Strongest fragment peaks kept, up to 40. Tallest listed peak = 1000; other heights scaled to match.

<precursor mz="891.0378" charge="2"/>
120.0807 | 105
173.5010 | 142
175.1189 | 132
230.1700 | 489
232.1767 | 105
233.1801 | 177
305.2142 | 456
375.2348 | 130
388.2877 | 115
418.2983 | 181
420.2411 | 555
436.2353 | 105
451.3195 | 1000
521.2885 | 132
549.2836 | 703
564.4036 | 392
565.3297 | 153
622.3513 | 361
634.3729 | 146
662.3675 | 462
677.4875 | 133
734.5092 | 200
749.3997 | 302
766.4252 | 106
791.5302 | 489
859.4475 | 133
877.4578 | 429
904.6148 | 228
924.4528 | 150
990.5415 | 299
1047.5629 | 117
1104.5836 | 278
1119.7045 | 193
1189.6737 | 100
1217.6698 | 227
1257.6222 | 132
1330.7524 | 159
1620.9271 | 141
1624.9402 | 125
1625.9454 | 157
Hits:
1) (+304.21)-DEISQLGGLLK(+304.21) 99%
Modified residues: a TMTpro tag on the N-terminus and a TMTpro tag on K11 | Monoisotopic mass: 1780.0591 Da | Bonds covered: 10 of 10 | Taxon: Rattus norvegicus | Stretches of unproven order: none
Ion assignments: 451.3195 y1, 564.4036 y2, 677.4875 y3, 734.5092 y4, 791.5302 y5, 904.6148 y6, 1119.7045 y8, 420.2411 b1, 549.2836 b2, 662.3675 b3, 749.3997 b4, 877.4578 b5, 990.5415 b6, 1047.5629 b7, 1104.5836 b8, 1217.6698 b9, 1330.7524 b10, 859.4475 b5-H2O, 521.2885 a2, 634.3729 a3, 1189.6737 a9, 305.2142 cleaved tag

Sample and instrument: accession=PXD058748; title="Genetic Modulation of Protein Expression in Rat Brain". Sample source (organism): Rattus norvegicus. Recorded for this sample: material: whole brain. Cleavage enzyme: trypsin. Acquisition details: instrument Orbitrap Fusion, fragmentation HCD.